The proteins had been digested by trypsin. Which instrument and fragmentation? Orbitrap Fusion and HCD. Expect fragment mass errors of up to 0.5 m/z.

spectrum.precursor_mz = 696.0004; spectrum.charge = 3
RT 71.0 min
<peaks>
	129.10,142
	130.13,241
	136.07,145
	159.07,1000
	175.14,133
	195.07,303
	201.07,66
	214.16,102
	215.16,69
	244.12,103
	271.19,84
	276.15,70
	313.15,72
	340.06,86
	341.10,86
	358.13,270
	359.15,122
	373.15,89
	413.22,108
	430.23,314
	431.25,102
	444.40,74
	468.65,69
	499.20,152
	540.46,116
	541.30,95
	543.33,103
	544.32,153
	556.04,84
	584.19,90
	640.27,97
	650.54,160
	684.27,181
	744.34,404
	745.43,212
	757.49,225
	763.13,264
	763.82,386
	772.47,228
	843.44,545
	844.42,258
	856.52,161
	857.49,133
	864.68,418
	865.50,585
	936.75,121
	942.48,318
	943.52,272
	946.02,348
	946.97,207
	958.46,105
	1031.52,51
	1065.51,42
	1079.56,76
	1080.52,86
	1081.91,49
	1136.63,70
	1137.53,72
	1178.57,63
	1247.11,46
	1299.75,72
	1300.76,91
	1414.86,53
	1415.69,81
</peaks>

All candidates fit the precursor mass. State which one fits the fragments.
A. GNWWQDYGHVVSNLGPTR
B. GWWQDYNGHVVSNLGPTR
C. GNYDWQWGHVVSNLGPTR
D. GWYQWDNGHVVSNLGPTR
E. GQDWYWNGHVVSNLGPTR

Answer: A
Matched b and y ions per candidate: 21 for A, 15 for B, 16 for C, 15 for D and 15 for E.

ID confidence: very strong, 99%
Peaks accounted for: y1 at 175.14, y2 at 276.15, y3 at 373.15, y4 at 430.23, y5 at 543.33, y7 at 744.34, y8 at 843.44, y9 at 942.48, y10 at 1079.56, y10++ at 540.46, y11 at 1136.63, y12 at 1299.75, y12++ at 650.54, y13 at 1414.86, y15++ at 864.68, y16++ at 958.46, b3 at 358.13, b4 at 544.32, b13++ at 772.47, y4-NH3 at 413.22, y6-NH3 at 640.27, b3-H2O at 340.06, b3-NH3 at 341.10, imm(Y) at 136.07, imm(W) at 159.07, y4 13C at 431.25, y7 13C at 745.43, y8 13C at 844.42